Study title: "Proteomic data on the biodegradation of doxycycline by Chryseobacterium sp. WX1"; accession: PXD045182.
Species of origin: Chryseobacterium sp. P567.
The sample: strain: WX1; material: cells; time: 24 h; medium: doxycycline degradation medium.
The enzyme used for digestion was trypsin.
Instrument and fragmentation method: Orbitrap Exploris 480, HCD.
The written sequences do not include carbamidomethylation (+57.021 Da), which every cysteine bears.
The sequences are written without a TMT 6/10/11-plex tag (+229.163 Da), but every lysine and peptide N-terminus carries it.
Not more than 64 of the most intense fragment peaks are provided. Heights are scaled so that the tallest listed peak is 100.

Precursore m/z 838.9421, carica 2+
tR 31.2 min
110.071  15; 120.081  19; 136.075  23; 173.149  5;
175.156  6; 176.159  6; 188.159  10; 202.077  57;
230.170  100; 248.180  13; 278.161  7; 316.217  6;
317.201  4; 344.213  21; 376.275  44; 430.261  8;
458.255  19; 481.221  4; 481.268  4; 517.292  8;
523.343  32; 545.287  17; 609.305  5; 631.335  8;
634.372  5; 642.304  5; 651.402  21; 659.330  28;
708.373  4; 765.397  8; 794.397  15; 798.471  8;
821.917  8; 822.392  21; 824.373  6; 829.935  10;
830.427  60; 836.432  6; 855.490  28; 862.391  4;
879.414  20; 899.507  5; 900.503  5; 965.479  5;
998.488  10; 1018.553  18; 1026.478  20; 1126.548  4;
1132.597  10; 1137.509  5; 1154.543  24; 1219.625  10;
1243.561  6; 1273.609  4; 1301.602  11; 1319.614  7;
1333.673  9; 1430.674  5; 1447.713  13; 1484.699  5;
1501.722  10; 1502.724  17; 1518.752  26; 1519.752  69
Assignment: NNSNYGFQFK, confident, 99%
Formula: C71[13C]8H115N17[15N]2O21
Calculated monoisotopic mass: 1675.8724 Da
Mass error: -1.6 ppm
Explained intensity: 66%
Cleavages seen: 9 of 9
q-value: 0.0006
Neutral mass: 1675.870 Da
Stretches of unproven order: none
Fragment assignments:
376.28,y1
523.34,y2
651.40,y3
798.47,y4
855.49,y5
1018.55,y6
1132.60,y7
1219.63,y8
1333.67,y9
344.21,b1
458.26,b2
545.29,b3
659.33,b4
822.39,b5
879.41,b6
1026.48,b7
1154.54,b8
1301.60,b9
634.37,y3-NH3
642.30,b4-NH3
862.39,b6-NH3
1137.51,b8-NH3
316.22,a1
430.26,a2
517.29,a3
631.34,a4
794.40,a5
998.49,a7
1126.55,a8
1273.61,a9
829.94,p-H2O^2
830.43,p-NH3^2
120.08,imm(F)
136.08,imm(Y)
230.17,whole tag